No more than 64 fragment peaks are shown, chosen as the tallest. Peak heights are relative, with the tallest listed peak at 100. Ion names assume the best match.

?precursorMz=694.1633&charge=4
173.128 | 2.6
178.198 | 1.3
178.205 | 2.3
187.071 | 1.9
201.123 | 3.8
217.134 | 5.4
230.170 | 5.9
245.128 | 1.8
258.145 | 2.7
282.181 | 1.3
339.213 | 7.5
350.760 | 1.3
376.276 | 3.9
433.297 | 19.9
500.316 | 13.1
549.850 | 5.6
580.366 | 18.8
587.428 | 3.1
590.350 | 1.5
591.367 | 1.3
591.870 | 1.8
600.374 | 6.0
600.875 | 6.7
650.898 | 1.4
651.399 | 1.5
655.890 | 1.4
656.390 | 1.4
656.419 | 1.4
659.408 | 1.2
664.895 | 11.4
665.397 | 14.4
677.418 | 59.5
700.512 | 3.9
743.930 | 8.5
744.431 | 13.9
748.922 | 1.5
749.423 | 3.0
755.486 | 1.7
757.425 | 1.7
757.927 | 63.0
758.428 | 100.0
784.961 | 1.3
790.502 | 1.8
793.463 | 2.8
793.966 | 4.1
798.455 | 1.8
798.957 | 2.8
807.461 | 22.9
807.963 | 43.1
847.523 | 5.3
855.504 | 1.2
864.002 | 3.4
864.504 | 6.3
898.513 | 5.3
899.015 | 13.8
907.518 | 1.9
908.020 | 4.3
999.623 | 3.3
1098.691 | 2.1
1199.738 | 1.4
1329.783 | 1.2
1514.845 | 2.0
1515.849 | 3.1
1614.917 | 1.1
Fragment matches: b10++ isotope = 758.428, b10++ = 757.927, y4 = 677.418, b11++ isotope = 807.963, b11++ = 807.461, y2 = 433.297, y3 = 580.366, b8++ isotope = 665.397, b5++ = 500.316, b8++ = 664.895, y4++ = 339.213, b7++ isotope = 600.875, b12++ isotope = 864.504, b7++ = 600.374, whole tag = 230.170, b6++ = 549.850, internal PF-CO = 217.134, b13-H2O++ = 898.513, y6 = 847.523, y1 = 376.276, b2 = 700.512, internal VT = 201.123, b12++ = 864.002, b5 = 999.623, b1 = 587.428, b10 isotope = 1515.849, b11-H2O++ isotope = 798.957, internal SLG = 258.145, internal VT-CO = 173.128, b6 = 1098.691, b10 = 1514.845, b13++ = 907.518, internal EG = 187.071, b11-H2O++ = 798.455, b7-H2O++ isotope = 591.870, y5 = 790.502, internal PF = 245.128, b10-H2O++ = 748.922, b7 = 1199.738, b8-H2O++ isotope = 656.390, b8-H2O++ = 655.890, b7-H2O++ = 591.367, b2++ = 350.760, y4-H2O = 659.408
Top hit: (tmt)-K(tmt)LPSDVTEGEVISLGLPFGK(tmt) (99%)
Modifications: a TMT 6/10/11-plex tag on the N-terminus, a TMT 6/10/11-plex tag on K1 and a TMT 6/10/11-plex tag on K20; Elemental formula: C119[13C]12H216N25[15N]3O36; Monoisotopic mass: 2772.6246 Da; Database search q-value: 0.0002; Source protein: Polypyrimidine tract-binding protein 1 (Ptbp1, P17225); Residues: 64-83; Organism: Mus musculus; Precursor neutral mass: 2772.624 Da; Residues the ladder does not order: P3-D5, G9-E10

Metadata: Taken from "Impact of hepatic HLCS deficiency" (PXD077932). Sample from Mus musculus. Conditions of this sample: run type: fraction series; material: liver; genotype: Hlcs floxed; time: 24 h fasted; tmt mix: eGFP-injected control and iCre-injected Hlcs liver knockout; fraction: 11. Protease: trypsin. Instrument: Orbitrap Fusion Lumos, HCD.